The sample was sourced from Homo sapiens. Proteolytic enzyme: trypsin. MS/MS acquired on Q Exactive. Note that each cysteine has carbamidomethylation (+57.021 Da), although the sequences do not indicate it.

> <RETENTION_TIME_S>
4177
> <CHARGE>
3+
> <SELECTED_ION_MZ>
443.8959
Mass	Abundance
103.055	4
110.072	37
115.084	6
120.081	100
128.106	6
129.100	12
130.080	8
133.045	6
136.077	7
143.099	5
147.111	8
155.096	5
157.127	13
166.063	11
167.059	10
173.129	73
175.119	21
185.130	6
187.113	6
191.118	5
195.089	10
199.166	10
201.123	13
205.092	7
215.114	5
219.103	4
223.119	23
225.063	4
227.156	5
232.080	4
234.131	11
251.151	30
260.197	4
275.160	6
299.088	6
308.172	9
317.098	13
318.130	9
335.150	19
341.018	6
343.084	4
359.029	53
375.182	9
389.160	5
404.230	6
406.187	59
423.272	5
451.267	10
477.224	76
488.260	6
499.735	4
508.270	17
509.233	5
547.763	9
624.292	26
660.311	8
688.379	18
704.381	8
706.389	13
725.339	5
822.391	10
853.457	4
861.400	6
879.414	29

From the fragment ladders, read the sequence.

The precursor at m/z 443.8959 with charge 3+ has a neutral mass of 1328.666 Da.

y-ion series, C-terminus onward, starting at 19.018 (water plus a proton):
y1 175.119: +156.101 = R
y2 335.150: +160.031 = C(+57.02)
y3 406.187: +71.037 = A
y4 477.224: +71.037 = A
y5 624.292: +147.068 = F
y6 725.339: +101.047 = T
y7 822.391: +97.052 = P
y8 879.414: +57.023 = G
Beyond the last y ion, up to the whole peptide (MH+): 450.26 = residues not identified by this step

b-ion ladder, read starting at the N-terminus, from a single proton (1.007):
b2 201.123: +200.116 = a gap that fits L/I + S, or T + V (order open)
b4 451.267: +250.144 = a gap that fits H + L/I (order open)
b? 706.389: +255.122 = residues not identified by this step
b? 853.457: +147.068 = F

Partial sequence: {200.116}{250.144}GPTFAACR.

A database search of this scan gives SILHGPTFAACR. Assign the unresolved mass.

The gap of 200.116 is SI, calculated 200.116.
The gap of 250.144 is LH, calculated 250.143.
The whole peptide comes to 1328.666 Da, against 1328.666 measured.

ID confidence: 0.99
Fragment matches: 110.07 = H immonium, 120.08 = F immonium, 133.05 = C(cam) immonium, 173.13 = a2, 175.12 = y1, 195.09 = int(HG), 201.12 = b2, 251.15 = int(LH), 308.17 = int(LHG), 335.15 = y2, 389.16 = y3-NH3, 406.19 = y3, 423.27 = a4, 451.27 = b4, 477.22 = y4, 499.74 = y9-H2O 2+, 624.29 = y5, 688.38 = b7-H2O, 706.39 = b7, 725.34 = y6, 822.39 = y7, 853.46 = b8, 861.40 = y8-H2O, 879.41 = y8